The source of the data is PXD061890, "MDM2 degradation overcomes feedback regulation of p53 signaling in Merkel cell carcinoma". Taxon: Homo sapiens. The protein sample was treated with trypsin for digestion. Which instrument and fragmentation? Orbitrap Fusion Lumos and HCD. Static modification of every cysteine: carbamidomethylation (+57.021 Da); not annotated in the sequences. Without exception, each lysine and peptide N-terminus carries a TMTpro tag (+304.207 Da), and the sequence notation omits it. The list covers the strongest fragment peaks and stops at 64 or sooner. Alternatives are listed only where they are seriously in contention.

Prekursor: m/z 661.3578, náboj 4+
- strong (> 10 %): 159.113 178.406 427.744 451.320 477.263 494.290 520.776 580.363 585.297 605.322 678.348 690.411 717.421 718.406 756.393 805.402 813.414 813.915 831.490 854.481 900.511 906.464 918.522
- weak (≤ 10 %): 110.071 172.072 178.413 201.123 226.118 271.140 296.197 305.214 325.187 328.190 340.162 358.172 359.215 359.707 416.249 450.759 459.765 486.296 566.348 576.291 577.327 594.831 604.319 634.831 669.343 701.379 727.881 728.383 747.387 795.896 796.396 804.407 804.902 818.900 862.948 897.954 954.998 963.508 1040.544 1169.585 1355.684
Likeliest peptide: GDQLLSVNGVSVEGEHHEK [0.99]
Chemical formula: C101[13C]14H186N28[15N]4O38 | Calculated monoisotopic mass: 2641.3957 Da | Error: +2.4 ppm | Matched intensity: 78% | Cleavages seen: 16 of 18
Fragment assignments: 110.07 is H immonium, 172.07 is NG internal, 201.12 is LS internal, 271.14 is VNG internal, 305.21 is whole tag, 358.17 is SVNG internal, 359.22 is y3^2+, 427.74 is y4^2+, 451.32 is y1, 477.26 is b2, 520.78 is y6^2+, 576.29 is y7-18^2+, 577.33 is a3, 580.36 is y2, 585.30 is y7^2+, 605.32 is b3, 634.83 is y8^2+, 669.34 is y9-18^2+, 678.35 is y9^2+, 690.41 is a4, 701.38 is b4-17, 717.42 is y3, 718.41 is b4, 727.88 is y10^2+, 728.38 is y10^2+ 13C, 747.39 is y11-18^2+, 756.39 is y11^2+, 804.41 is y12-18^2+, 804.90 is y12-17^2+, 805.40 is y12-17^2+ 13C, 813.41 is y12^2+, 813.92 is y12^2+ 13C, 831.49 is b5, 854.48 is y4, 862.95 is y13^2+, 897.95 is y14-17^2+, 900.51 is b6-18, 906.46 is y14^2+, 918.52 is b6, 1040.54 is y6, 1169.59 is y7, 1355.68 is y9